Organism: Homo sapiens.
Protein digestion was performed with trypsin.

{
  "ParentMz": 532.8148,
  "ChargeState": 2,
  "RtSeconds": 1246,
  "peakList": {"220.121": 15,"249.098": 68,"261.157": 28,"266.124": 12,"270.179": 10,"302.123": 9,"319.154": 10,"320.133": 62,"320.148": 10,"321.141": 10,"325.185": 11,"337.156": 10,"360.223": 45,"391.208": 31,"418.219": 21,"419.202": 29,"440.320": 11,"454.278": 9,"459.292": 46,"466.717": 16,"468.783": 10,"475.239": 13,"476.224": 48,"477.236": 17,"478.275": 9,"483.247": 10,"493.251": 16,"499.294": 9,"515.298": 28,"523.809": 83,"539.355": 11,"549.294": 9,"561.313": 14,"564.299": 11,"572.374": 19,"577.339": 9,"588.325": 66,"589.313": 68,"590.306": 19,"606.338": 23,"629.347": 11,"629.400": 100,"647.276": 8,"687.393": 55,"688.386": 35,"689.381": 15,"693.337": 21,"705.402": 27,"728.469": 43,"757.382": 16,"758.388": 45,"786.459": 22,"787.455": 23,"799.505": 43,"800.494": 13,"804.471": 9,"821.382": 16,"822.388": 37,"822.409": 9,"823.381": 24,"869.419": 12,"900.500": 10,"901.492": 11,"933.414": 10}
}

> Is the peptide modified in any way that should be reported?
No.

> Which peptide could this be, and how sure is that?
QHAVGIVVNK, almost certain

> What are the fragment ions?
y2 = 261.157, y3 = 360.223, y4 = 459.292, y5 = 572.374, y6 = 629.400, y7 = 728.469, y8 = 799.505, y9++ = 468.783, b2 = 266.124, b3 = 337.156, b5 = 493.251, b6 = 606.338, b7 = 705.402, b8 = 804.471, b2-NH3 = 249.098, b3-H2O = 319.154, b3-NH3 = 320.133, b4-H2O = 418.219, b4-NH3 = 419.202, b5-H2O = 475.239, b5-NH3 = 476.224, b6-H2O = 588.325, b6-NH3 = 589.313, b7-H2O = 687.393, b7-NH3 = 688.386, b8-H2O = 786.459, b8-NH3 = 787.455, b9-H2O = 900.500, b9-NH3 = 901.492, p-H2O++ = 523.809, int(VGI) = 270.179

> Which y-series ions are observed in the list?
y2, y3, y4, y5, y6, y7, y8 and y9.

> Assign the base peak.
The peak at m/z 629.400 is assigned to y6, which represents the last 6 residues (GIVVNK), charge 1+.

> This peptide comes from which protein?
Large ribosomal subunit protein eL21 (RPL21, P46778), residues 69 to 78.

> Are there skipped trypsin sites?
Count: 0.